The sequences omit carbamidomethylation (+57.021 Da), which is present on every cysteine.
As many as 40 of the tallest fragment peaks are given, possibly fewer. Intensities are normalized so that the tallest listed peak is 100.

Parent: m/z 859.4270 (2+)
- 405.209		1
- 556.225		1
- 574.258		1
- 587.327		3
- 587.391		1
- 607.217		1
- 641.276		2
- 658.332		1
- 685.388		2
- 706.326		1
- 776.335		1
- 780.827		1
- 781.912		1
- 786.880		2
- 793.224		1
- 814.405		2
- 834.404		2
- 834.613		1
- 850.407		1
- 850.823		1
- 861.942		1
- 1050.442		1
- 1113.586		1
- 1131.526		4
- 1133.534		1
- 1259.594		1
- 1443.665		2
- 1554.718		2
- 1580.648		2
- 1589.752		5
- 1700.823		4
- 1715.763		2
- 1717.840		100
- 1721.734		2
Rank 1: KCIGKPGGSLDNSEQK
Probability: 90%
Next best: none
PTMs: only the fixed ones
Formula: C70H120N22O26S
Precursor mass error: -4.1 ppm
Explained intensity: 76%
Bonds covered: 4 of 15
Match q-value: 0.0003
Protein: Mitochondrial import inner membrane translocase subunit Tim13 (Timm13, P62075)
Protein positions: 49-64
Neutral mass: 1716.839 Da
Order taken from the database: C2-K5, P6-D11, N12-E14, Q15-K16
Peaks accounted for:
- 405.209		1 <unknown>
- 556.225		1 <unknown>
- 574.258		1 <unknown>
- 587.327		3 <b5>
- 587.391		1 <unknown>
- 607.217		1 <unknown>
- 641.276		2 <unknown>
- 658.332		1 <unknown>
- 685.388		2 <unknown>
- 706.326		1 <unknown>
- 776.335		1 <unknown>
- 780.827		1 <unknown>
- 781.912		1 <unknown>
- 786.880		2 <y15-NH3^2+>
- 793.224		1 <unknown>
- 814.405		2 <unknown>
- 834.404		2 <unknown>
- 834.613		1 <unknown>
- 850.407		1 <unknown>
- 850.823		1 <unknown>
- 861.942		1 <unknown>
- 1050.442		1 <unknown>
- 1113.586		1 <b11>
- 1131.526		4 <y11>
- 1133.534		1 <unknown>
- 1259.594		1 <unknown>
- 1443.665		2 <b14>
- 1554.718		2 <b15-NH3>
- 1580.648		2 <unknown>
- 1589.752		5 <y15>
- 1700.823		4 <unknown>
- 1715.763		2 <unknown>
- 1717.840		100 <precursor>
- 1721.734		2 <unknown>

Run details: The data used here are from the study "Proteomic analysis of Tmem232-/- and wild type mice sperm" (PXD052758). Material from Mus musculus was analysed. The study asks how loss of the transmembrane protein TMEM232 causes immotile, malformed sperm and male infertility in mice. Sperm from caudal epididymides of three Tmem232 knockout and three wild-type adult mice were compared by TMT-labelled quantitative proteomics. The sample: material: sperm from caudal epididymis; time: 8 weeks old; multiplexed genotypes: Tmem232 knockout and wild type. The peptides come from proteins digested with trypsin. Recorded on timsTOF Pro. The peak lists were processed by MaxQuant, which moves fragments of known charge to their 1+ m/z.